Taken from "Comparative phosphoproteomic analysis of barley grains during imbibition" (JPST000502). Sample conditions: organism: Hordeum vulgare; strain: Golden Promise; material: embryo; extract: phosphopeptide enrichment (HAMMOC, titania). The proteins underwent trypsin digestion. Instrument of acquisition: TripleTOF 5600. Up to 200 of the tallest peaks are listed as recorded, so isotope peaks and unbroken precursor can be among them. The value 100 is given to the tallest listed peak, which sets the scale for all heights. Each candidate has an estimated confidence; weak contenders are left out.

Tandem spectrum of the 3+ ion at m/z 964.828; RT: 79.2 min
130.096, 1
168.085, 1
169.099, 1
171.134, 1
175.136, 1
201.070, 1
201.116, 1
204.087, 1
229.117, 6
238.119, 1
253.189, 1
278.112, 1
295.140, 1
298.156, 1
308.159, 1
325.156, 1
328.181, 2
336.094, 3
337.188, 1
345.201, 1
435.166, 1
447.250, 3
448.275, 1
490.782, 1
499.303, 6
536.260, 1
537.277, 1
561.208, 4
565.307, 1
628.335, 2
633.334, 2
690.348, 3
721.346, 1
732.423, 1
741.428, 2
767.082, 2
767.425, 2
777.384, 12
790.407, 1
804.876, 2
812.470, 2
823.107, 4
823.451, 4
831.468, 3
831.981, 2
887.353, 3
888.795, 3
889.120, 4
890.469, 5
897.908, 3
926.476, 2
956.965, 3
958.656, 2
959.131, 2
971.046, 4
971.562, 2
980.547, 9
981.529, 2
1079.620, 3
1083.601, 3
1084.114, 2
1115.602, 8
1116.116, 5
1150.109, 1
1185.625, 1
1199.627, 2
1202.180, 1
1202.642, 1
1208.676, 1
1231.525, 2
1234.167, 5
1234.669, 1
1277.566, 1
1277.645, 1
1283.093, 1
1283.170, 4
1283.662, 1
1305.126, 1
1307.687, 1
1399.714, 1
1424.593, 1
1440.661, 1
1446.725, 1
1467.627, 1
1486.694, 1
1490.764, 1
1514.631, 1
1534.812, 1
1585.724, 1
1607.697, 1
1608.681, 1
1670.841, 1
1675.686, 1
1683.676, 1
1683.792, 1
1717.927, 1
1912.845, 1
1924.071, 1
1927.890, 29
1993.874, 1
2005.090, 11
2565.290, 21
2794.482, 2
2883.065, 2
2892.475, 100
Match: VEVPAS(+79.97)PQPVM(+15.99)PTRVEVPAALEPVQR (confidence 0.99)
Mods: phosphorylation on S6 and oxidation on M11
Theoretical neutral mass: 2891.4616 Da
Matched intensity: 60%
Backbone bonds with an ion: 14 of 25
Order not fixed by the main ion series: V1-E2, P4-S6, P7-Q8, P9-M11, P12-T13, P18-A19, P23-R26
Marked peaks: 2892.475: p; 2565.290: y23; 2005.090: y18; 980.547: y9; 1115.602: y20(2+); 229.117: b2; 499.303: y4; 1234.167: y23-H3PO4(2+); 561.208: internal-PAS(+79.97)PQ; 1283.170: y23(2+); 1083.601: y20-CH4SO(2+); 336.094: internal-PAS(+79.97); 888.795: y24(3+); 956.965: b17(2+); 1079.620: y10; 831.468: y15(2+); 328.181: b3; 812.470: y7; 628.335: y5; 741.428: y6; 1231.525: b11; 790.407: b8-H3PO4; 565.307: b6-H3PO4; 490.782: y9(2+); 1150.109: y21-H3PO4(2+); 1208.676: y11; 1283.662: y23(2+) isotope; 1234.669: y23-H3PO4(2+) isotope; 435.166: internal-VPAS(+79.97); 732.423: y13(2+); 1585.724: b14; 1185.625: y22-H3PO4(2+)